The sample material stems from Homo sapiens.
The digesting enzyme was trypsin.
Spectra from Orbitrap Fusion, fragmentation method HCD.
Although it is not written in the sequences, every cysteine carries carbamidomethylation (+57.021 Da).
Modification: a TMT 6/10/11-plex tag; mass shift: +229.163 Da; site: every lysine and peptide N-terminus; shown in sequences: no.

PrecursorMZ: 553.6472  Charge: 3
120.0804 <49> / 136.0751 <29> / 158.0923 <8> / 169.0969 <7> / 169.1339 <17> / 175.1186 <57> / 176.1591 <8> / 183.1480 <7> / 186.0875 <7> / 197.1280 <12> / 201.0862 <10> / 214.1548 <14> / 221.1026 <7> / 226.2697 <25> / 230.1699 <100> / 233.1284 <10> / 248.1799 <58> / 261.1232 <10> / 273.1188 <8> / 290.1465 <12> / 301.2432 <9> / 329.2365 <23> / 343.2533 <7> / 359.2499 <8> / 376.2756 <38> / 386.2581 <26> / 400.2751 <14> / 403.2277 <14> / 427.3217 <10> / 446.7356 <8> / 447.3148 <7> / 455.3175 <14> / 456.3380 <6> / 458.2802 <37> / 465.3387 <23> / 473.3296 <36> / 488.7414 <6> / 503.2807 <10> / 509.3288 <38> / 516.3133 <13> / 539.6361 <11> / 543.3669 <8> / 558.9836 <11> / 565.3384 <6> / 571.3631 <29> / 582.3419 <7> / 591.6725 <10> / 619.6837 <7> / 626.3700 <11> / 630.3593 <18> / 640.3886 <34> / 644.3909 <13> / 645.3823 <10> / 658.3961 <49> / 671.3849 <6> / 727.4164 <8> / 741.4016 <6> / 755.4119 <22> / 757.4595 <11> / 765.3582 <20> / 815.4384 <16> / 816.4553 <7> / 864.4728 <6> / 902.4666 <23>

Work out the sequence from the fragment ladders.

The 3+ precursor at m/z 553.6472 corresponds to a neutral mass of 1657.920 Da.

y series, reading in from the C-terminus, initial value water plus a proton (19.018):
y1 175.1186: +156.1008 = R
y2 290.1465: +115.0279 = D
y3 403.2277: +113.0812 = L/I
y4 516.3133: +113.0856 = L/I
y5 630.3593: +114.0460 = N
y7 815.4384: +185.0791 = a gap that may be A + N, or G + Q (this step gives no order)
y8 902.4666: +87.0282 = S
Last y -> MH+ (whole peptide): 756.46 = a stretch of undetermined residues

The b ions, taken from the N-terminus, build up from a proton (1.007):
b1 329.2365: +328.2292 = V with the terminal +229.16
b2 458.2802: +129.0437 = E
b3 571.3631: +113.0829 = L/I
b4 658.3961: +87.0330 = S
b5 757.4595: +99.0634 = V

These singly charged ions give only part of the sequence: VELSVS[185.0791]NLLDR. L stands for leucine or isoleucine, which have the same mass.

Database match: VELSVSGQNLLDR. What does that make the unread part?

Gap 185.0791 -> GQ (185.080)
Its calculated mass is 1657.920 Da, and the precursor gives 1657.920.

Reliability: confident, 99%
Fragment matches: 175.1186 y1 +R, 290.1465 y2 +D, 403.2277 y3 +L, 516.3133 y4 +L, 630.3593 y5 +N, 815.4384 y7 +GQ, 902.4666 y8 +S, 329.2365 b1 +V, 458.2802 b2 +E, 571.3631 b3 +L, 658.3961 b4 +S, 757.4595 b5 +V, 158.0923 y1-NH3, 273.1188 y2-NH3, 640.3886 b4-H2O, 301.2432 a1, 543.3669 a3, 230.1699 intact tag